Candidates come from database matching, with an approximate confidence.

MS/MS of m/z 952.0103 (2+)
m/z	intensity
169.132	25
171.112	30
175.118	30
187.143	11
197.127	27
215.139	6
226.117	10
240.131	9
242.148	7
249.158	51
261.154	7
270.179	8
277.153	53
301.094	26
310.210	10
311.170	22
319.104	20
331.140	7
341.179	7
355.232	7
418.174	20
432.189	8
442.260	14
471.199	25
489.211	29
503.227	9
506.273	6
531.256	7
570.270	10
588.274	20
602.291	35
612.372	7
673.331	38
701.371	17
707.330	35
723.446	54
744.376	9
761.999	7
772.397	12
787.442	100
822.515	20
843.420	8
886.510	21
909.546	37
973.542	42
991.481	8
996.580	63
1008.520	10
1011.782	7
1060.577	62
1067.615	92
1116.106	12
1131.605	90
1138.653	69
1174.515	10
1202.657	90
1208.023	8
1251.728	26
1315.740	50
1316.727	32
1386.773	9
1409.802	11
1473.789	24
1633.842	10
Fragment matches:
mz,ion
175.118,y1
506.273,y4
787.442,y7
886.510,y8
973.542,y9
1060.577,y10
1131.605,y11
1202.657,y12
1315.740,y13
1386.773,y14
1473.789,y15
1633.842,y16
171.112,b2
270.179,b3
588.274,b6
701.371,b7
772.397,b8
843.420,b9
723.446,y7-64
822.515,y8-64
909.546,y9-64
996.580,y10-64
1067.615,y11-64
1138.653,y12-64
1251.728,y13-64
1409.802,y15-64
570.270,b6-18
301.094,C(+57.02)SA-18 internal
319.104,C(+57.02)SA internal
331.140,AVC(+57.02) internal
418.174,AVC(+57.02)S internal
432.189,C(+57.02)SAL internal
Best match: VAVC(+57.02)SALAASSVPALLM(+15.99)AR (confidence 99%)
Mods: carbamidomethylation on C4 and oxidation on M17 | Precursor mass error: -0.3 ppm | Intensity explained: 66% | Bond coverage: 13 of 18 | Neutral mass: 1902.006 Da | Stretches of unproven order: V1-A2, P13-L15, L16-A18

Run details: The peptides come from proteins digested with trypsin. MS2 spectra: HCD, acquired on Q Exactive.